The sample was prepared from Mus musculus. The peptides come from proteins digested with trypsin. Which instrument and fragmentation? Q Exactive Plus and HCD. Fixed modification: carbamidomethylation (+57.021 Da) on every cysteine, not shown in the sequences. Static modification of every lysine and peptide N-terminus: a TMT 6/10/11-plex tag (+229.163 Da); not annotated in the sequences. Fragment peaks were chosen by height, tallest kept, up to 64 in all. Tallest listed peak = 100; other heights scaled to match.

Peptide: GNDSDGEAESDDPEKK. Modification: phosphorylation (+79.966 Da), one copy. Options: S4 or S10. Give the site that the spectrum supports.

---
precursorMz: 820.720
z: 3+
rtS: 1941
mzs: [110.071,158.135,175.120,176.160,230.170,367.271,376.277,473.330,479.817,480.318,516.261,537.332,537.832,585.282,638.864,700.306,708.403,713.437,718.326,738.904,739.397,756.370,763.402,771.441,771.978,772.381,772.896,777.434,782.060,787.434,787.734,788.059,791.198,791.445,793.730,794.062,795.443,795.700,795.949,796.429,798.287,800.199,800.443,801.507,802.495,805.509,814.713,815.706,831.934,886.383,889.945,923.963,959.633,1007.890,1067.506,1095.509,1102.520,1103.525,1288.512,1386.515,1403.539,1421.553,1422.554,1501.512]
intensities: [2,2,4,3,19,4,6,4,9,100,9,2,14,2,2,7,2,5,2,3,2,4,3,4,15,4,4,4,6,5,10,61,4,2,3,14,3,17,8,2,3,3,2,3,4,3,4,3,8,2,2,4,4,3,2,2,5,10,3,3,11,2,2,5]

On the basis of y9(2+) at 738.904, b5 at 798.287 and y11(2+) at 831.934, the site that fits is S4, not S10. Result: site S4, GNDS[Phospho]DGEAESDDPEKK.

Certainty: 0.99
Peak annotations: 230.170 -> cleaved tag | 367.271 -> y2(2+) | 376.277 -> y1 | 480.318 -> y4(2+) | 516.261 -> b3 | 537.832 -> y5(2+) | 585.282 -> b4-H3PO4 | 638.864 -> y7(2+) | 700.306 -> b5-H3PO4 | 738.904 -> y9(2+) | 788.059 -> prec-H3PO4(3+) | 798.287 -> b5 | 814.713 -> prec-H2O(3+) | 831.934 -> y11(2+) | 886.383 -> b7-H3PO4 | 923.963 -> y13-H3PO4(2+) | 959.633 -> y4 | 1288.512 -> b11-H3PO4 | 1403.539 -> b12-H3PO4 | 1501.512 -> b12